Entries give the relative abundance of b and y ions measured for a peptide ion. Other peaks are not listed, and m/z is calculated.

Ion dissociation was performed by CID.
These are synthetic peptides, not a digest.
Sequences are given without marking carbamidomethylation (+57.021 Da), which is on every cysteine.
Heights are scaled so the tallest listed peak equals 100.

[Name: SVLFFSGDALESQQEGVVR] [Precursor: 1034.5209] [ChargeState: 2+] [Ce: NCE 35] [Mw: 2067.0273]
Product m/z, Intensity, annotation
902.47, 100, y8
1474.71, 50, y14
1144.60, 42, y10
1166.57, 38, b11
1387.68, 38, y13
687.38, 32, y6
884.93, 27, y16++
1215.63, 25, y11
430.28, 22, y4
815.44, 22, y7
941.47, 21, y17++
1621.78, 21, y15
924.45, 18, b9
1794.85, 18, b17
559.32, 17, y5
1638.76, 17, b15
1893.92, 15, b18
1330.66, 14, y12
1381.66, 12, b13
1509.72, 12, b14
811.39, 10, y15++
738.38, 9, b7
853.41, 9, b8
991.00, 8, y18++
1253.60, 8, b12
447.26, 4, b4
594.33, 4, b5
1695.79, 4, b16
681.36, 3, b6
1037.53, 3, b10
373.26, 2, y3
516.26, 2, y9++
737.86, 2, y14++
1768.85, 2, y16
300.19, 1, b3

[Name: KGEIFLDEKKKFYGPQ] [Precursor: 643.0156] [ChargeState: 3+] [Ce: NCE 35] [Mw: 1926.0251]
Product m/z, Intensity, annotation
899.97, 100, y15++
562.81, 26, y9++
803.43, 24, b7
498.29, 16, y8++
890.99, 16, b15++
842.46, 12, b14++
750.40, 11, y12++
813.95, 10, b13++
594.83, 9, b10++
867.47, 9, y7
871.46, 9, y14++
739.38, 7, y6
806.94, 6, y13++
932.47, 6, b8
244.13, 5, y2
301.15, 4, y3
611.28, 4, y5
732.42, 4, b12++
1060.57, 4, b9
434.24, 3, y7++
464.21, 3, y4
575.32, 3, b5
620.32, 3, y10++
530.79, 2, b9++
676.86, 2, y11++
688.40, 2, b6
428.25, 1, b4
658.88, 1, b11++
995.57, 1, y8

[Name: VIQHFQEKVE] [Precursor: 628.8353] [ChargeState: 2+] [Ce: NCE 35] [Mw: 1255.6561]
Product m/z, Intensity, annotation
555.31, 100, b9++
505.77, 30, b8++
882.45, 28, b7
1010.54, 24, b8
916.45, 21, y7
753.40, 16, b6
779.39, 15, y6
522.76, 14, y8++
579.30, 12, y9++
504.27, 9, y4
375.22, 8, y3
478.28, 8, b4
247.13, 7, y2
1044.51, 6, y8
341.22, 5, b3
441.73, 5, b7++
213.16, 4, b2
458.73, 2, y7++
632.33, 1, y5